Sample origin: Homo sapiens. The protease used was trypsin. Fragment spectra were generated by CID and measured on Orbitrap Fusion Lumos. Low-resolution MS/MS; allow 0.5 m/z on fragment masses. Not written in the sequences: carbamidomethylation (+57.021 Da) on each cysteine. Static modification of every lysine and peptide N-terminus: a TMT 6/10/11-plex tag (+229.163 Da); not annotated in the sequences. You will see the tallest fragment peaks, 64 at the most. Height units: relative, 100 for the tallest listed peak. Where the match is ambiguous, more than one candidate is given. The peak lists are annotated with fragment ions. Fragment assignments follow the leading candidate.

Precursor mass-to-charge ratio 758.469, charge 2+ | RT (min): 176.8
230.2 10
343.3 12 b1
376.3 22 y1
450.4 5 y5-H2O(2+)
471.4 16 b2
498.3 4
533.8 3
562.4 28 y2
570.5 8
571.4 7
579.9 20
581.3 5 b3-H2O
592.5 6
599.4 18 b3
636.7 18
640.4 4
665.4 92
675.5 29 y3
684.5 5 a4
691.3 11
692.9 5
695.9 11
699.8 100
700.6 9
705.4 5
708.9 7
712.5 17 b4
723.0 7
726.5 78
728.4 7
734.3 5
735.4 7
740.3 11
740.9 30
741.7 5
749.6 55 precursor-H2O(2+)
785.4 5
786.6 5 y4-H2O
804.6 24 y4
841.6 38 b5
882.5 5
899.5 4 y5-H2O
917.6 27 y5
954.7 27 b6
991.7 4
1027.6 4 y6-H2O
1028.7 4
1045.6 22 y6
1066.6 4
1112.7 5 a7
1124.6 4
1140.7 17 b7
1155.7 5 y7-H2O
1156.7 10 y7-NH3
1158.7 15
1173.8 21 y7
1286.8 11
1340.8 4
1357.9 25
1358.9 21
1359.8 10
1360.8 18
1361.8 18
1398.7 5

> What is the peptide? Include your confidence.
{"LQQLELWK": "99%"}

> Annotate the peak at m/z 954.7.
Ion: b6. m/z: 954.7. Corresponds to the first 6 residues (LQQLEL), charge 1+.